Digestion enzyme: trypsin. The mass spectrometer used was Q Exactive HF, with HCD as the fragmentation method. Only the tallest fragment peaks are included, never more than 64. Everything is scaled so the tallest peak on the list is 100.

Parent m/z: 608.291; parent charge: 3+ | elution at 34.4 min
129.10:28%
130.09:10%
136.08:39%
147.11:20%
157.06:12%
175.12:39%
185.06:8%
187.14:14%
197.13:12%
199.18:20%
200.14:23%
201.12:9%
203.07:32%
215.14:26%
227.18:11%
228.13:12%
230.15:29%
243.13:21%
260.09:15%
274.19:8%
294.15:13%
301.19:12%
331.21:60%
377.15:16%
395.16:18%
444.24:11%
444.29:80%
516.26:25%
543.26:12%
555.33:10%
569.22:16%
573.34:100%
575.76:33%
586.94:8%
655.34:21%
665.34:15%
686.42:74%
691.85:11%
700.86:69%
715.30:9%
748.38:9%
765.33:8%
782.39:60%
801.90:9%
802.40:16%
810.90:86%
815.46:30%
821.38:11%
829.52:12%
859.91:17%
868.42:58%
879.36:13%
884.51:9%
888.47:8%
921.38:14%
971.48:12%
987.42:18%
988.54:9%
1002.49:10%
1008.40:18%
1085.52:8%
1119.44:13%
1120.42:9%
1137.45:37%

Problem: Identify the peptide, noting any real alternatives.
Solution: SN(deam)GYARDNEELELGVR
ID confidence: very high, 99%
Next best: none found

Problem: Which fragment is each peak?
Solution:
136.08: Y immonium
175.12: y1
185.06: b2-H2O
203.07: b2
215.14: int(EL-CO)
243.13: int(EL)
260.09: b3
274.19: y2
331.21: y3
444.29: y4
555.33: y5-H2O
569.22: b10^2
573.34: y5
665.34: y11^2
686.42: y6
691.85: y12-H2O^2
700.86: y12^2
782.39: y13^2
801.90: y14-H2O^2
802.40: y14-NH3^2
810.90: y14^2
815.46: y7
859.91: y15-NH3^2
868.42: y15^2
879.36: b8
1008.40: b9
1119.44: b10-H2O
1120.42: b10-NH3
1137.45: b10

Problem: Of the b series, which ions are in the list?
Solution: b2, b3, b8, b9 and b10.

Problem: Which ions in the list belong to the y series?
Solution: y1, y2, y3, y4, y5, y6, y7, y11, y12, y13, y14 and y15.

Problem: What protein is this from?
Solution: Transcriptional regulator, IclR-family (H16_A1389, Q0KBU6), residues 204 to 219; number of other genes with the same peptide: 1.

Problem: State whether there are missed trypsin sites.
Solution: No cut occurred after R6, so the count is 1.